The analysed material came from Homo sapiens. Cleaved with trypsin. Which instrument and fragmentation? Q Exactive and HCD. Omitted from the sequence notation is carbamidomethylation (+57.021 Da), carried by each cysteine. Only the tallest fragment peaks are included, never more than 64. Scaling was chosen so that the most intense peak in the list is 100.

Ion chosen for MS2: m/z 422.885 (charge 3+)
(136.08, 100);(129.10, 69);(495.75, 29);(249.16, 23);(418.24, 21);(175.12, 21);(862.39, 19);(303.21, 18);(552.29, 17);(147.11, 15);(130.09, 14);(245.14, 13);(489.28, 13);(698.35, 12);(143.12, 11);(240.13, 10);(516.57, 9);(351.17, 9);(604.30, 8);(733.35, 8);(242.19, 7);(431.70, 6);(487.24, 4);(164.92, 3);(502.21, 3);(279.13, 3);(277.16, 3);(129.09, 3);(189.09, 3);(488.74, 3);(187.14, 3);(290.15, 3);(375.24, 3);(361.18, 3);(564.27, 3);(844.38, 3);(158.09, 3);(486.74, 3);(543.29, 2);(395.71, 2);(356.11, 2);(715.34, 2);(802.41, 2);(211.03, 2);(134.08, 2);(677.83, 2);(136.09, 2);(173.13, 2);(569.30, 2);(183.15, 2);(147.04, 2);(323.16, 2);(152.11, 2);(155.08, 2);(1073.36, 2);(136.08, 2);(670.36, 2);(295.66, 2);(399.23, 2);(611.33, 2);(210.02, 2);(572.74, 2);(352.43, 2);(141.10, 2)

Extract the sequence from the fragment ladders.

Precursor record: m/z 422.885 | charge 3+ | neutral mass 1265.633 Da.

y ladder, starting at 19.018 for water plus a proton, read from the C-terminus:
y1 147.11: +128.09 = K
y2 303.21: +156.10 = R
y3 418.24: +115.03 = a gap consistent with D
y4 489.28: +71.04 = A
y5 604.30: +115.02 = D
y6 733.35: +129.05 = E
y7 862.39: +129.04 = E
The whole peptide (MH+) lies 404.25 above the last y ion, matching a gap, not read here

Result: [gap 404.25]EEDA[gap 115.03]RK, incomplete where a mass is shown.

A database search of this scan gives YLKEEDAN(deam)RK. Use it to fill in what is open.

Gap 404.25 -> YLK (404.242)
Gap 115.03 -> N(deam) (115.027)
Its calculated mass is 1265.625 Da, and the precursor gives 1265.633.

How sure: very strong, 99%
What each peak is:
ion	m/z
y1-H2O	129.10
y1-NH3	130.09
imm Y	136.08
y1	147.11
y2^2+	152.11
int(LK)	242.19
y4^2+	245.14
a2	249.16
b2	277.16
y2	303.21
b5-H2O^2+	323.16
y3	418.24
y7^2+	431.70
y8-H2O^2+	486.74
y8-NH3^2+	487.24
y4	489.28
y8^2+	495.75
int(KEED)	502.21
y9-H2O^2+	543.29
y9^2+	552.29
y5	604.30
y6-H2O	715.34
y6	733.35
y7-H2O	844.38
y7	862.39